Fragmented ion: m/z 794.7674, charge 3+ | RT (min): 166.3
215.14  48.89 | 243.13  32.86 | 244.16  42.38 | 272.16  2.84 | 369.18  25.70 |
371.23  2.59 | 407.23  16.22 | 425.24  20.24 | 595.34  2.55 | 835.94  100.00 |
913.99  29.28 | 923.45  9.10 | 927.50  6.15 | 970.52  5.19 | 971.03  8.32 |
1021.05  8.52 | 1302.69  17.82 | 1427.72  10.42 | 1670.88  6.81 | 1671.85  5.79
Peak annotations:
| m/z | ion |
|---|---|
| 244.16 | y2 |
| 1302.69 | y12 |
| 1670.88 | y16 |
| 835.94 | y16^2+ |
| 913.99 | y18^2+ |
| 970.52 | y19^2+ |
| 1021.05 | y20^2+ |
| 243.13 | b2 |
| 425.24 | b4-18 |
| 595.34 | b6-18 |
| 215.14 | a2 |
| 272.16 | int TLG |
| 369.18 | int PGVD |
| 371.23 | int VTLG |
| 971.03 | y19^2+ iso1 |
ID: EIVTLGVPGVDPNKAVGTYVEPK
Conf.: strong
Theoretical neutral mass: 2381.2842 Da
Precursor error: -1.6 ppm
Bond coverage: 7 of 22
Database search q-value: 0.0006
Taxon: Pseudomonas putida
Neutral mass: 2381.280 Da
Order not fixed by the main ion series: E1-I2, G6-V7, P8-D11, P12-E21, P22-K23

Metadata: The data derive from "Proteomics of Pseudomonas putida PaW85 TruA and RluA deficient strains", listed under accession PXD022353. The analysed material came from Pseudomonas putida KT2440. Sample conditions: strain: PaW85 (KT2440 isogenic); material: whole cells; genotype: truA deletion; medium: M9 glucose + casamino acids; time: mid-log phase. Proteolysis: trypsin. Mass spectrometer: LTQ Orbitrap XL.